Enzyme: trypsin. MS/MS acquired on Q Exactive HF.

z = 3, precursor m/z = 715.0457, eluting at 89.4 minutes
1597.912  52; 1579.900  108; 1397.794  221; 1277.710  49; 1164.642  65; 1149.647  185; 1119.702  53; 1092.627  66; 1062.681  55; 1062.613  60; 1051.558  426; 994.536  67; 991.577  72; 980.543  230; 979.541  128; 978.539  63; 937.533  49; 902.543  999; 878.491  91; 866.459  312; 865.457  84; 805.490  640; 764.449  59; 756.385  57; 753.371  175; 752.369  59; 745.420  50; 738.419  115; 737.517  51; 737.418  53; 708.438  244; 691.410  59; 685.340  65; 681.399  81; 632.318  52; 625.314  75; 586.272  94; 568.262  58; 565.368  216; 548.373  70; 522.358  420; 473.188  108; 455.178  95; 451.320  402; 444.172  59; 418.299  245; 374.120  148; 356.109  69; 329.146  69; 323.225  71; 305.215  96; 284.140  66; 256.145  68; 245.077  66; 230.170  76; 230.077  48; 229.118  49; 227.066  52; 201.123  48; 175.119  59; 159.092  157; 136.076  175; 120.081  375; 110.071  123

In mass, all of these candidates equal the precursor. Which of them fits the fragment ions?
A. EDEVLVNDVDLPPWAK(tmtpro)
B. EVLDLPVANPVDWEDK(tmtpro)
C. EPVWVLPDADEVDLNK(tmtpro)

Candidate A, EDEVLVNDVDLPPWAK(tmtpro).

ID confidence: 0.99
Interpreted peaks: y1 at 451.320 | y2 at 522.358 | y3 at 708.438 | y4 at 805.490 | y5 at 902.543 | b2 at 245.077 | b3 at 374.120 | b4 at 473.188 | b5 at 586.272 | b6 at 685.340 | y3-NH3 at 691.410 | b2-H2O at 227.066 | b3-H2O at 356.109 | b4-H2O at 455.178 | b5-H2O at 568.262 | internal EV-CO at 201.123 | internal EV at 229.118 | internal ND at 230.077 | internal PW-CO at 256.145 | internal PW at 284.140 | internal VND at 329.146 | internal NDVD at 444.172 | Imm-W at 159.092 | cleaved tag at 305.215